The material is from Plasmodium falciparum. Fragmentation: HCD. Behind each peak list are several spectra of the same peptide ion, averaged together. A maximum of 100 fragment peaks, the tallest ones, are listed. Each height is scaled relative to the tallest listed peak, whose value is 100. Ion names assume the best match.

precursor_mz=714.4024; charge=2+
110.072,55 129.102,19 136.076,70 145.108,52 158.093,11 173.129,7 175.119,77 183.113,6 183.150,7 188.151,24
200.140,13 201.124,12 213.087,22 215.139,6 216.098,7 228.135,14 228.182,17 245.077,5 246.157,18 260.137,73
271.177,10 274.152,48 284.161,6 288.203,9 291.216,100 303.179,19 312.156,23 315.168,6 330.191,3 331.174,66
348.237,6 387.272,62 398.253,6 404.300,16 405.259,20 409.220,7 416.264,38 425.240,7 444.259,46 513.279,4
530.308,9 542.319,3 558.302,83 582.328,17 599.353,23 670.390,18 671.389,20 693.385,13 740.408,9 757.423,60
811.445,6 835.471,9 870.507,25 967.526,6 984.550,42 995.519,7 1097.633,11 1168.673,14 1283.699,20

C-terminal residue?
Residue: arginine (R).

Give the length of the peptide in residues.
Its length is 12 residues.

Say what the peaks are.
175.119 -> y1 +R; 288.203 -> y2 +I; 387.272 -> y3 +V; 599.353 -> y5 +PD; 670.390 -> y6 +A; 757.423 -> y7 +S; 870.507 -> y8 +I; 984.550 -> y9 +N; 1097.633 -> y10 +L; 1168.673 -> y11 +A; 260.137 -> b1 +(itraq4)-D; 331.174 -> b2 +A; 444.259 -> b3 +L; 558.302 -> b4 +N; 671.389 -> b5 +I; 158.093 -> y1-NH3; 271.177 -> y2-NH3; 582.328 -> y5-NH3; 967.526 -> y9-NH3; 740.408 -> b6-H2O; 811.445 -> b7-H2O; 303.179 -> a2; 416.264 -> a3; 530.308 -> a4; 173.129 -> int IS-CO; 183.113 -> int IS-H2O; 200.140 -> int LN-CO; 201.124 -> int IS; 213.087 -> int PD; 228.135 -> int LN; 312.156 -> int PDV; 315.168 -> int NIS; 425.240 -> int PDVI; 145.108 -> whole tag

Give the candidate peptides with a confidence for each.
  (itraq4)-DALNISAPDVIR - secure

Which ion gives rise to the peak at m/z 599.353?
m/z 599.353 is due to y5, that is, the last 5 residues (PDVIR), charge 1+.

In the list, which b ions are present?
b1, b2, b3, b4 and b5.